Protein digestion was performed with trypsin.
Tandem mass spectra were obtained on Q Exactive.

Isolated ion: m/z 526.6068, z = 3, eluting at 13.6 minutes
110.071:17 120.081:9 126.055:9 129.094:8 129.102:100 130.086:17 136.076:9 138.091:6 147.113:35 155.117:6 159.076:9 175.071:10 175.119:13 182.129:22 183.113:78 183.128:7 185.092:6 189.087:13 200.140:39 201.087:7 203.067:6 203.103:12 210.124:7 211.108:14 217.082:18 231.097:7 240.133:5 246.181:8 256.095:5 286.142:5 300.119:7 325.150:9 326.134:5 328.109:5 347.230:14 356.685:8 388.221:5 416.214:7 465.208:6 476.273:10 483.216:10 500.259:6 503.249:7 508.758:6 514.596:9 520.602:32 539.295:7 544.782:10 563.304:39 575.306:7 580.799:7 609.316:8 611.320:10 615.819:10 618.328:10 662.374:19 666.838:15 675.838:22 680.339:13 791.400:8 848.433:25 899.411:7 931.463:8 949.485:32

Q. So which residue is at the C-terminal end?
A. Lysine, K.

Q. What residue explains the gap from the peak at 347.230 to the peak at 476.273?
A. The spacing comes out at 129.043. That corresponds to glutamate (E), residue mass 129.043.

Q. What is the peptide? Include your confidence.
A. QVDSAKTGEVSETVK
How sure: confident, 99%
Alternative assignments: -

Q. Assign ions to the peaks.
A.
147.11: y1
246.18: y2
347.23: y3
476.27: y4
563.30: y5
662.37: y6
848.43: y8
949.49: y9
539.30: y10(2+)
618.33: y12(2+)
675.84: y13(2+)
129.10: y1-H2O
130.09: y1-NH3
416.21: y8-NH3(2+)
931.46: y9-H2O
609.32: y12-H2O(2+)
666.84: y13-H2O(2+)
210.12: b2-H2O
211.11: b2-NH3
325.15: b3-H2O
326.13: b3-NH3
483.22: b5-H2O
611.32: b6-H2O
356.69: b7-H2O(2+)
899.41: b9-NH3
200.14: a2
520.60: precursor-H2O(3+)
159.08: internal SA
175.07: internal DS-CO
189.09: internal SE-CO
203.07: internal DS
203.10: internal ET-CO
217.08: internal SE
231.10: internal ET
286.14: internal GEV
388.22: internal SAKT

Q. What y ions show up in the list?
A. y1, y2, y3, y4, y5, y6, y8, y9, y10, y12 and y13.

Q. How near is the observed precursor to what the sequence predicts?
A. Expected m/z 526.6054; deviation +2.6 ppm.

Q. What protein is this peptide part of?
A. Uncharacterized protein LOC108253232 (LOC108253232, A0A3Q0JB07), residues 92 to 106; it is shared, with other genes numbering 2.